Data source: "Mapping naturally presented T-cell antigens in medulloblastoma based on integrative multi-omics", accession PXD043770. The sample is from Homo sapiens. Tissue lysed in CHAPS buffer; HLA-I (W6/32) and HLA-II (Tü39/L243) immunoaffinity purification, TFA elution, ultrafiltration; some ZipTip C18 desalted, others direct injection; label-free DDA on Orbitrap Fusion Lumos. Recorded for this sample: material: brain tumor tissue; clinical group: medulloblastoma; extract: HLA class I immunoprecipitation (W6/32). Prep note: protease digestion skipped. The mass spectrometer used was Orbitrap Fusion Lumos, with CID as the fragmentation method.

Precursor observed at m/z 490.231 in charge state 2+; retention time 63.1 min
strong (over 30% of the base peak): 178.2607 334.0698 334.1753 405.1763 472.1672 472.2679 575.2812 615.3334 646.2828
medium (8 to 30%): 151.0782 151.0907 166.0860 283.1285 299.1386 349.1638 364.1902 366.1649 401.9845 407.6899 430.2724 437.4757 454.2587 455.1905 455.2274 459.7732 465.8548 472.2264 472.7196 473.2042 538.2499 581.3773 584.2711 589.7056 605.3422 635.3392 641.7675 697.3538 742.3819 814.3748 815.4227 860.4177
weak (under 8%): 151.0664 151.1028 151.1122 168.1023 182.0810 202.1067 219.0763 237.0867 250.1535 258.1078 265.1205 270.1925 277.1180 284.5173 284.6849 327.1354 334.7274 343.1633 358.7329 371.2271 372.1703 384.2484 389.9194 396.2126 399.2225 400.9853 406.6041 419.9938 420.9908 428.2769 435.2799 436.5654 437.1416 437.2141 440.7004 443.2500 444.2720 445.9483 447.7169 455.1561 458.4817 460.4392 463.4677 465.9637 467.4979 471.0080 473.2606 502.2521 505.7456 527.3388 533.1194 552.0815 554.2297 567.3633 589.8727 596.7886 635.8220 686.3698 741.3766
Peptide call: QEFPGSPAF (prob. 0.90)
Calculated mass: 978.4447 Da | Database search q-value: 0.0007 | From protein: Cytosolic Fe-S cluster assembly factor NUBP2 (NUBP2, Q9Y5Y2) | Location: 244-252 | Measured neutral mass: 978.447 Da | Residues whose order the peaks leave open: Q1-E2, P4-S6, P7-A8
Matched peaks:
* 166.0860 = y1
* 258.1078 = b2
* 334.1753 = y3
* 405.1763 = b3
* 575.2812 = y6
* 646.2828 = b6
* 814.3748 = b8
Probable second peptide in the scan: TEVITAAEF, charge 2, m/z 490.75; its peaks: y3 366.1649, b4 443.2500, y5 538.2499, b6 615.3334, b7 686.3698